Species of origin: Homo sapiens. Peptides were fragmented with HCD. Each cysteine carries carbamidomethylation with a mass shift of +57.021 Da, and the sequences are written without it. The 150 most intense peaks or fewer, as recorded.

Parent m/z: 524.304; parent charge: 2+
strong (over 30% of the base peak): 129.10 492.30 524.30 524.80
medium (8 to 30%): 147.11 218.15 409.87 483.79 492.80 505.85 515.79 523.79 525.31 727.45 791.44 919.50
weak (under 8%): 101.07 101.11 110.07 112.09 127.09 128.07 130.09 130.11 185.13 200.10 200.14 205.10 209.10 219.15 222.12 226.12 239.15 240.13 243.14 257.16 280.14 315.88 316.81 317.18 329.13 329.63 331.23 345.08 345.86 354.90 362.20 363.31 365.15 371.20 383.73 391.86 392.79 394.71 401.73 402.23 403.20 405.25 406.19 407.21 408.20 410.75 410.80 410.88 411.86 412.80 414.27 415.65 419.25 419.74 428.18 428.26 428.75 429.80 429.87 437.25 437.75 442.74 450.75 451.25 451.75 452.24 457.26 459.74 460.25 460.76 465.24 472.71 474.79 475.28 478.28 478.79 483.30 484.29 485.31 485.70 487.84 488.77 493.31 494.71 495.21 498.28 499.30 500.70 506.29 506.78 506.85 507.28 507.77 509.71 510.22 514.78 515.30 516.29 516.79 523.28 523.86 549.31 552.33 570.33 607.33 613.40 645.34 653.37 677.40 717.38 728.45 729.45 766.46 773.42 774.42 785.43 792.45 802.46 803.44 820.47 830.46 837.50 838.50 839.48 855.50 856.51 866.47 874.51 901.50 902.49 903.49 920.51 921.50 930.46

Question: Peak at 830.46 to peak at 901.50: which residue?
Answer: The residue matching the gap of 71.04 is alanine (A), residue mass 71.04.

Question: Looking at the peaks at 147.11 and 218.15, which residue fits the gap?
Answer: The observed gap, 71.04, agrees with the residue mass of alanine (A), 71.04.

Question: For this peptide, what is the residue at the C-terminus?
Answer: Lysine, i.e. K.

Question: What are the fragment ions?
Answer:
ion	m/z
y(1) +K	147.11
y(2) +A	218.15
y(3) +L	331.23
y(5) +AM(+15.99)	549.31
y(6) +K	677.40
y(7) +N	791.44
y(8) +Q	919.50
y(8)^2	460.25
b(2) +KQ	257.16
b(3) +N	371.20
b(4) +K	499.30
b(5) +A	570.33
b(7) +M(+15.99)L	830.46
b(8) +A	901.50
b(8)^2	451.25
y(1)-H2O	129.10
y(1)-NH3	130.09
y(2)-H2O	200.14
y(4)-CH4SO	414.27
y(5)-CH4SO	485.31
y(7)-CH4SO	727.45
y(8)-CH4SO	855.50
y(8)-CH4SO^2	428.26
b(2)-H2O	239.15
b(2)-NH3	240.13
b(5)-H2O	552.33
b(7)-CH4SO	766.46
b(7)-NH3^2	407.21
b(8)-CH4SO	837.50
b(8)-NH3^2	442.74
a(1)	101.11
a(7)	802.46
precursor-CH4SO^2	492.30
precursor-H2O^2	515.30
precursor-NH3^2	515.79
precursor^2	524.30
internal AM(+15.99)LA	403.20
Imm-Q	101.07
y(1)-H2O M+1	130.11
y(2) M+1	219.15
y(8)^2 M+1	460.76
precursor-CH4SO^2 M+1	492.80
precursor-CH4SO^2 M+2	493.31
precursor-NH3^2 M+1	516.29
precursor^2 M+1	524.80
precursor^2 M+2	525.31
y(7)-CH4SO M+1	728.45
y(7)-CH4SO M+2	729.45
y(7) M+1	792.45
b(8)-CH4SO M+1	838.50
y(8)-CH4SO M+1	856.51

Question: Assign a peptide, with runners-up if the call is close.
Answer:
#1 KQNKAM(+15.99)LAK, secure, 99%

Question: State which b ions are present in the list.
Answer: b2, b3, b4, b5, b7 and b8.

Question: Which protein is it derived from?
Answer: Cell division cycle-associated protein 7 (CDCA7, Q9BWT1), residues 123 to 131.

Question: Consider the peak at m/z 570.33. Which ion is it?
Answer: m/z 570.33 corresponds to b(5), i.e. the first 5 residues (KQNKA), charge 1+.